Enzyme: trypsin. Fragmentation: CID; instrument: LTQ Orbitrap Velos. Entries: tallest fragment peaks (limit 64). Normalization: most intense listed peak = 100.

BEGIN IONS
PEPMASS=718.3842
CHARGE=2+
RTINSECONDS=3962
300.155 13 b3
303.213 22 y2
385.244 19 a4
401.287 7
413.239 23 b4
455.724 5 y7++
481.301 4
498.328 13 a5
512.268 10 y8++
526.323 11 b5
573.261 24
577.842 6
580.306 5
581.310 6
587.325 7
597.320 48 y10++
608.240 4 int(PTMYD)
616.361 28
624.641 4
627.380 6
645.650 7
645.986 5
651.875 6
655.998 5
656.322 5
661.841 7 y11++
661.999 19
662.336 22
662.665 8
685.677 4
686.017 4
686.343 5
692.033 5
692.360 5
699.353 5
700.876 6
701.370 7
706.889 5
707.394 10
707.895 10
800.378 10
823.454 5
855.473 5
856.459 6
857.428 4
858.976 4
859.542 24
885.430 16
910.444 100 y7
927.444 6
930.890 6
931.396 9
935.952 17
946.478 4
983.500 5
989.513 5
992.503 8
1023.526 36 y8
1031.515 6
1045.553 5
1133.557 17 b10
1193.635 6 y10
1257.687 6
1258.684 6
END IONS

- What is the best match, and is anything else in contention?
  #1 IEGILPTMYDKR (very high, 99%)

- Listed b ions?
  b3, b4, b5 and b10.

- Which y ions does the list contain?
  y2, y7, y8, y10 and y11.

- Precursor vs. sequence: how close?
  We calculate m/z 718.3843, so the error is -0.2 ppm.

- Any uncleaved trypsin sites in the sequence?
  1, after K11.